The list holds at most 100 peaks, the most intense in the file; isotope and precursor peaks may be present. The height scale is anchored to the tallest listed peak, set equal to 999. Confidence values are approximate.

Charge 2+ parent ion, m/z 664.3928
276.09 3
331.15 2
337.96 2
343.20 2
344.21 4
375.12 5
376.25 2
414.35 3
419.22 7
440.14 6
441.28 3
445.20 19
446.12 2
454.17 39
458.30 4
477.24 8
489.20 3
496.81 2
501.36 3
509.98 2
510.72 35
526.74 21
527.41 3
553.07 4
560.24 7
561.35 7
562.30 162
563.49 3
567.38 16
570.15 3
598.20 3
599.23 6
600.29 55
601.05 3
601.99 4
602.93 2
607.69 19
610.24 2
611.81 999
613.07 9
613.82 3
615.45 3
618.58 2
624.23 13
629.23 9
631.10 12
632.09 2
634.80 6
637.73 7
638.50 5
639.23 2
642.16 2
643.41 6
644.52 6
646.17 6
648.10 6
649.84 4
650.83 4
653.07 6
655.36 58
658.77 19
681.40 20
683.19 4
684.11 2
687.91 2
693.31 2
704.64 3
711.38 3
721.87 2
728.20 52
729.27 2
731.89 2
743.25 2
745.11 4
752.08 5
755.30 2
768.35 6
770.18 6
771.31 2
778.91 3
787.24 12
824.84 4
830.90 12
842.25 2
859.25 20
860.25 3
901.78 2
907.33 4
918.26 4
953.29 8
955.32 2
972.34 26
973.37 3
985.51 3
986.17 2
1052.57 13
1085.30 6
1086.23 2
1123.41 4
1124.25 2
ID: (tmt)-LASVPAGGAVAVS, 90%
PTMs: a TMT 6/10/11-plex tag on the N-terminus; Chemical formula: C56[13C]4H103N14[15N]O18; Calculated monoisotopic mass: 1326.7710 Da; Error: +0.0 ppm; Explained intensity: 17%; Cleavages seen: 2 of 12; Cleavage: one end was not made by the enzyme; Order not shown by the fragments: L1-V4, P5-A11, V12-S13
Ions assigned: [(562.30, "b11++"), (600.29, "b4"), (655.36, "precursor-H2O++"), (728.20, "y9"), (729.27, "y9 M+1")]

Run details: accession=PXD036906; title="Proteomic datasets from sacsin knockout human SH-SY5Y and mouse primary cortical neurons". Organism(s): Mus musculus. Proteins were proteolysed with trypsin. Spectra were acquired by CID fragmentation. Fragment tolerance: 0.5 m/z.